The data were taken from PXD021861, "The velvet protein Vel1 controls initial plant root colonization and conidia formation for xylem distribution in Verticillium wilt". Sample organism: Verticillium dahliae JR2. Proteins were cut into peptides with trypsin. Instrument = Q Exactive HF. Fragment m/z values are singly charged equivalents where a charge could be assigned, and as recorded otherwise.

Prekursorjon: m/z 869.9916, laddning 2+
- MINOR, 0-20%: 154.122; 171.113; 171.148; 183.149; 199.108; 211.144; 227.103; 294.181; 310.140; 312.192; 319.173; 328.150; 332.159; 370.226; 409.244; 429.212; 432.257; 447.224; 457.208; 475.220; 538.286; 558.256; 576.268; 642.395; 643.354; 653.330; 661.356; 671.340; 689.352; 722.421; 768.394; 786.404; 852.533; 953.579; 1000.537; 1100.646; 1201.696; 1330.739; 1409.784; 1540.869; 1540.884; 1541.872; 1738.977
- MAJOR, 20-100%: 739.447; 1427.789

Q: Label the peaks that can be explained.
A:
319.173,y3 +SGR
432.257,y4 +L
642.395,y6 +PI
739.447,y7 +P
852.533,y8 +L
953.579,y9 +T
1100.646,y10 +F
1201.696,y11 +T
1330.739,y12 +E
1427.789,y13 +P
1540.869,y14 +I
199.108,b2 +TP
312.192,b3 +I
409.244,b4 +P
538.286,b5 +E
786.404,b7 +TF
1000.537,b9 +TL
722.421,y7-NH3
1409.784,y13-H2O
294.181,b3-H2O
768.394,b7-H2O
171.113,a2
1738.977,parent
183.149,int(PI-CO)
211.144,int(PI)
227.103,int(PE)
310.140,int(PET-H2O)
328.150,int(PET)
475.220,int(PETF)
576.268,int(PETFT)
689.352,int(PETFTL)
1541.872,y14 isotope

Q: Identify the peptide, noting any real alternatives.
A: TPIPETFTLPPILSGR (99%)

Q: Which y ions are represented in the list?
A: y3, y4, y6, y7, y8, y9, y10, y11, y12, y13 and y14.

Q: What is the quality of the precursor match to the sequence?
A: The mass error is +1.2 ppm, as the calculated m/z is 869.9905.

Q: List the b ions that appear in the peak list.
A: b2, b3, b4, b5, b7 and b9.

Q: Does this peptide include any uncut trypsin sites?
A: No site was missed.